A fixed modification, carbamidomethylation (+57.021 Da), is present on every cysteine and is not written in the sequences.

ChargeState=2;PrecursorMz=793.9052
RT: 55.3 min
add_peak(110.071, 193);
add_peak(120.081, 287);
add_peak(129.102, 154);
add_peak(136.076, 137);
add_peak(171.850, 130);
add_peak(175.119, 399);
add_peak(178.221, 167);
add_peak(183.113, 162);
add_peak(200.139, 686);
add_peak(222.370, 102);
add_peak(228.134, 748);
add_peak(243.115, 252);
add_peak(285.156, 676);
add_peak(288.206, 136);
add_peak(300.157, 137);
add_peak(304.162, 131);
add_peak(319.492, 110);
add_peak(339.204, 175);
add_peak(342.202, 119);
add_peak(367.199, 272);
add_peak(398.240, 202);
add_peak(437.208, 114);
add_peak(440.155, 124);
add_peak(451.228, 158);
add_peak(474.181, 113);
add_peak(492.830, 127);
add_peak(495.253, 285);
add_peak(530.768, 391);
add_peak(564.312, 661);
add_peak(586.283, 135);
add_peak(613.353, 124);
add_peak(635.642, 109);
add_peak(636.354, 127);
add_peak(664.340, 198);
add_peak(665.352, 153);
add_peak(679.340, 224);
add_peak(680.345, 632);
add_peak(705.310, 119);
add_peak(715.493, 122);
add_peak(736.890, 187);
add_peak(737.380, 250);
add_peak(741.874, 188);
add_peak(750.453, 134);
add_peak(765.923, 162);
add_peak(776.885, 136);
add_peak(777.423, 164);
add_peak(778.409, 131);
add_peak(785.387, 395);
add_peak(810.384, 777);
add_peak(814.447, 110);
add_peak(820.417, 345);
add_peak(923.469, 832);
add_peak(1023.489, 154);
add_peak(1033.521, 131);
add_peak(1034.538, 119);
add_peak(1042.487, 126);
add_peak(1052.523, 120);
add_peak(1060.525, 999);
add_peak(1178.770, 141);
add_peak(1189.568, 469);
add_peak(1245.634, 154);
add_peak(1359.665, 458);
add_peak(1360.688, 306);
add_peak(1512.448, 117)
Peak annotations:
- 175.12: y1 +R
- 304.16: y2 +E
- 451.23: y3 +F
- 564.31: y4 +I
- 679.34: y5 +D
- 810.38: y6 +M
- 923.47: y7 +L
- 1060.53: y8 +H
- 530.77: y8^2
- 1189.57: y9 +E
- 1359.67: y11 +GL
- 680.35: y11^2
- 736.89: y12^2 +L
- 228.13: b2 +NL
- 285.16: b3 +G
- 398.24: b4 +L
- 664.34: b6 +EH
- 777.42: b7 +L
- 1023.49: b9 +MD
- 586.28: y9-H2O^2
- 200.14: a2
- 785.39: precursor-NH3^2
- 300.16: internal GLE
- 110.07: immonium H
- 120.08: immonium F
Best hit: NLGLEHLMDIFER (prob. 0.99)
Mods: none | Theoretical neutral mass: 1585.7923 Da | Backbone bonds with an ion: 12 of 12 | Neutral mass: 1585.796 Da | Residues the ladder does not order: none

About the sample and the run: Sample details: run type: standard. Tandem mass spectra were obtained by HCD. Source: synthetic peptides.